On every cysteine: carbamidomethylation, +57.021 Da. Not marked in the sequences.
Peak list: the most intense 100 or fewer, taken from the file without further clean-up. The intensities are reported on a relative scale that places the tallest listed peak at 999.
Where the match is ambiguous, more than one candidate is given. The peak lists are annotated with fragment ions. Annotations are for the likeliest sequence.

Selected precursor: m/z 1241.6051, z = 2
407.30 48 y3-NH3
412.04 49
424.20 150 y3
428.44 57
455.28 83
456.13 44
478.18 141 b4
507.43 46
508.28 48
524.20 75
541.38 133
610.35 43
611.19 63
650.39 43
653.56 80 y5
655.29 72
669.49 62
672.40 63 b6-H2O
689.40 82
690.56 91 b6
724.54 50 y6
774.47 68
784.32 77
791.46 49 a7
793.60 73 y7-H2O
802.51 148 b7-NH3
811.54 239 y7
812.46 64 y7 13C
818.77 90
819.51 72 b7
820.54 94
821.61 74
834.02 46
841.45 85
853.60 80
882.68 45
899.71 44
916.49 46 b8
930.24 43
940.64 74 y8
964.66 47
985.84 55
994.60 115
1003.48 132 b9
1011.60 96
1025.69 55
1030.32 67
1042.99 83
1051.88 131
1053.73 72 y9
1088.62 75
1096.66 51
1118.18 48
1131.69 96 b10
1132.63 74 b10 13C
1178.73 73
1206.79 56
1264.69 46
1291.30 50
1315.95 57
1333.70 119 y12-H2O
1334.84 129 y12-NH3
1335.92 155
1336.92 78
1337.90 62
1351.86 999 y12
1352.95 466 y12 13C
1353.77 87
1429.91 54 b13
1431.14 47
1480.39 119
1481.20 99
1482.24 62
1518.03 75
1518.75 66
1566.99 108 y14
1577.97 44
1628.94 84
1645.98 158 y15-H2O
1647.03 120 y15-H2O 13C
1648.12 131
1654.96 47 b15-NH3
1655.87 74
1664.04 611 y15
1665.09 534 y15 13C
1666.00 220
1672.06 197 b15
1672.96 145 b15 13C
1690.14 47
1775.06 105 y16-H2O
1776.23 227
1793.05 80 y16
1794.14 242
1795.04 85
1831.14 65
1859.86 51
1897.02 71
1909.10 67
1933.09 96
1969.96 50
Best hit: ISYNPDEPSKPSNIESATKNYK
Certainty: 0.99
PTMs: none
Molecular formula: C108H168N28O39
Calculated mass: 2481.2023 Da
Mass error: -2.7 ppm
Share of listed intensity explained: 52%
Cleavages seen: 12 of 21
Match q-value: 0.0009
Neutral mass: 2481.196 Da
Residues the ladder does not order: I1-N4, P5-D6, P11-N13, T18-K19, N20-K22

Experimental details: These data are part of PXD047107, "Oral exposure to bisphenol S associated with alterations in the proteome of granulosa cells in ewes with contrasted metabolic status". Sample: Ovis aries. Conditions of this sample: strain: Ile-de-France; material: granulosa cells from preovulatory follicles; fraction: gel band 3. The digestion used trypsin. Run on LTQ Orbitrap Velos. Expect fragment mass errors of up to 0.5 m/z.